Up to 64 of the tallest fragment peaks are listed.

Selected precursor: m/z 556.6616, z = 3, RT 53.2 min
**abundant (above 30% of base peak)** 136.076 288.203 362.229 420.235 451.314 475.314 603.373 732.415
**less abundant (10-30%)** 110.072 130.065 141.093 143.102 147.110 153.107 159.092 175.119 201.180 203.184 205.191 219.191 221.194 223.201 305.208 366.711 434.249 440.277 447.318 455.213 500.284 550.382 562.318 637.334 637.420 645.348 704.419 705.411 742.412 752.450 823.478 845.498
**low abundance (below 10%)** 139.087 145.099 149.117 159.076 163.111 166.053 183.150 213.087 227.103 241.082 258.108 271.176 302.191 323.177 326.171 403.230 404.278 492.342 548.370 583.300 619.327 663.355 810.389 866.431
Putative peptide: (itraq8)-GLQEIADSVK(itraq8)
Conf.: high, 99%
PTMs: an iTRAQ 8-plex tag on the N-terminus and an iTRAQ 8-plex tag on K10; Formula: C59[13C]14H126N18[15N]2O23; Monoisotopic mass: 1666.9715 Da; Bonds covered: 9 of 9; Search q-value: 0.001; Measured neutral mass: 1666.963 Da; Order not fixed by the main ion series: none
Fragment assignments:
  362.229 b1
  403.230 y5-18(2+)
  447.318 a2
  451.314 y1
  475.314 b2
  550.382 y2
  603.373 b3
  637.420 y3
  704.419 a4
  732.415 b4
  752.450 y4
  823.478 y5
  845.498 b5

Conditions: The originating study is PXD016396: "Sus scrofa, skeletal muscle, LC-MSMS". The sample derives from Sus scrofa domesticus. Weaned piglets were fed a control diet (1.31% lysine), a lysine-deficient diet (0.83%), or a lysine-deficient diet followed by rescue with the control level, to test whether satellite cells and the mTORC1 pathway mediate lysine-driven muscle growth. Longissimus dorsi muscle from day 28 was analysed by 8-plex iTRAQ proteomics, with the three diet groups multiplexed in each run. Sample conditions: run type: fraction series; strain: Duroc x Landrace x Large White crossbred; material: longissimus dorsi skeletal muscle; multiplexed diets: control (1.31% lysine), lysine deficiency (0.83% lysine), lysine rescue, pooled reference; fraction: 12. Cleavage enzyme: trypsin. The instrument in this experiment was Orbitrap Fusion; ions were fragmented by HCD.